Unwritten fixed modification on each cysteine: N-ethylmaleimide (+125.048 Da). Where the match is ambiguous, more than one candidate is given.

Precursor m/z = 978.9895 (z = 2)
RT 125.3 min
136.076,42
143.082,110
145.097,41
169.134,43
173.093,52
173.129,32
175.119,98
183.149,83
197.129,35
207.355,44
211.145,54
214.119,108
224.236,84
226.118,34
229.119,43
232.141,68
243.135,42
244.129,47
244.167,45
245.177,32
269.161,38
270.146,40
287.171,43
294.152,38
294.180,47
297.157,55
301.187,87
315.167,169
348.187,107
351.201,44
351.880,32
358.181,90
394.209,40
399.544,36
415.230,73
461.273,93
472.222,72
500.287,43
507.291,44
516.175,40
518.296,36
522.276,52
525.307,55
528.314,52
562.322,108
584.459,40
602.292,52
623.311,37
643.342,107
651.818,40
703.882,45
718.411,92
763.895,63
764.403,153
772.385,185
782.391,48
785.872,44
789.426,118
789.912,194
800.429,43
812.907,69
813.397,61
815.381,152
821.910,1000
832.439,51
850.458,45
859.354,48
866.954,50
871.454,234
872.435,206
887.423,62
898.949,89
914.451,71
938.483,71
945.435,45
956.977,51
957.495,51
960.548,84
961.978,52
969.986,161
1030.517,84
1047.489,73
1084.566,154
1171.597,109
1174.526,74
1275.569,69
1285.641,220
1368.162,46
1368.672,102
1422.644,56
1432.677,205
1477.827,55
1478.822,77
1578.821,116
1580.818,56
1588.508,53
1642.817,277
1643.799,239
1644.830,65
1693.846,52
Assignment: AAATPLM[+15.9949]NSNVVEDINGPK (confidence 99%)
Precursor error: +1.1 ppm
Matched intensity: 56%
Bond coverage: 14 of 18
Protein: EG:BACR25B3.9 protein (Klp3A, Q9XZ29)
Species: Drosophila melanogaster
Residues the ladder does not order: P5-L6, N10-V11, P18-K19
Assigned peaks: y15++ = 821.91, y15 = 1642.82, y8 = 871.45, y12 = 1285.64, y16++ = 872.44, y13 = 1432.68, y15-CH4SO++ = 789.91, y7 = 772.39, b4 = 315.17, parent-H2O++ = 969.99, y10 = 1084.57, y15-CH4SO = 1578.82, b2 = 143.08, y11 = 1171.60, b3 = 214.12, y6 = 643.34, y13-CH4SO = 1368.67, internal PLM[+15.9949] = 358.18, y17-H2O++ = 898.95, y3 = 301.19, internal PL-CO = 183.15, y4 = 415.23, internal PLM[+15.9949]N = 472.22, y15-H2O++ = 812.91, y15-NH3++ = 813.40, b6 = 525.31, b4-H2O = 297.16, internal PL = 211.15, internal AT = 173.09, y5 = 528.31, internal AAT = 244.13, y2 = 244.17, b6-H2O = 507.29, a4 = 287.17, internal VE = 229.12, internal AT-CO = 145.10, internal ATP = 270.15, b5-H2O = 394.21, internal AAT-H2O = 226.12

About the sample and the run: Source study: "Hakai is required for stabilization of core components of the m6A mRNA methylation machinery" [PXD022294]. Species sampled: Drosophila melanogaster. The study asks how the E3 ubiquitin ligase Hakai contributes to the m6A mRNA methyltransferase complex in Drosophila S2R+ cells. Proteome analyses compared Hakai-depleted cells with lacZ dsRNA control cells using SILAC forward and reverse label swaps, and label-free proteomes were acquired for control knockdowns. Experimental condition: strain: S2R+; material: cells; genotype: control knockdown (lacZ dsRNA). The proteins had been digested by trypsin. Fragmentation by HCD; spectra measured on Q Exactive Plus.